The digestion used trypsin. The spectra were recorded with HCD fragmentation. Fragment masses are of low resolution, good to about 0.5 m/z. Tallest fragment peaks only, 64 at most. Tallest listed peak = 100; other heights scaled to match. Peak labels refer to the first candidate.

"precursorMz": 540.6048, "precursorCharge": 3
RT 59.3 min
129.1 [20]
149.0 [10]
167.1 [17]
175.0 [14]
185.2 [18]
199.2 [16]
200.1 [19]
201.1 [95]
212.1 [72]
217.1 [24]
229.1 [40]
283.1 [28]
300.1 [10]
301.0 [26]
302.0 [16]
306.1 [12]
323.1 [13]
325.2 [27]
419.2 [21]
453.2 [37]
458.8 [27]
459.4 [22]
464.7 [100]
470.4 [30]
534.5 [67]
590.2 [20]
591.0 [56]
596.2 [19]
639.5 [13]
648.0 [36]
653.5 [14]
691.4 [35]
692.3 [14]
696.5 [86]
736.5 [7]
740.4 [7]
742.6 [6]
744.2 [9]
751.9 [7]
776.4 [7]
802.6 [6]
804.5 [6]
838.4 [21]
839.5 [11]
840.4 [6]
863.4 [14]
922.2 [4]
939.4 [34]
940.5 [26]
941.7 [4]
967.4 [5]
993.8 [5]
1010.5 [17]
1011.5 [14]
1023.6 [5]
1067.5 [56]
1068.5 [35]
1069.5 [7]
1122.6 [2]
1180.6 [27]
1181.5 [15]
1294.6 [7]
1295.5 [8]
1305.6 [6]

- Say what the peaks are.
  y1+ +R (175.0); y2+ +M (306.1); y3+ +F (453.2); y4+ +H (590.2); y5+ +T (691.4); y6+ +F (838.4); y7+ +T (939.4); y7++ (470.4); y8+ +A (1010.5); y9+ +G (1067.5); y9++ (534.5); y10+ +L (1180.6); y10++ (591.0); y11+ +N (1294.6); y11++ (648.0); y12++ +P (696.5); y12+++ (464.7); b2+ +VE (229.1); y13-H2O++ (751.9); a2+ (201.1); y5+ iso1 (692.3); y6+ iso1 (839.5); y7+ iso1 (940.5); y8+ iso1 (1011.5); y9+ iso1 (1068.5); y10+ iso1 (1181.5)

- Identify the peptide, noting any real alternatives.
  VEPNLGATFTHFMR
Reliability: 99%
Competing matches: n/a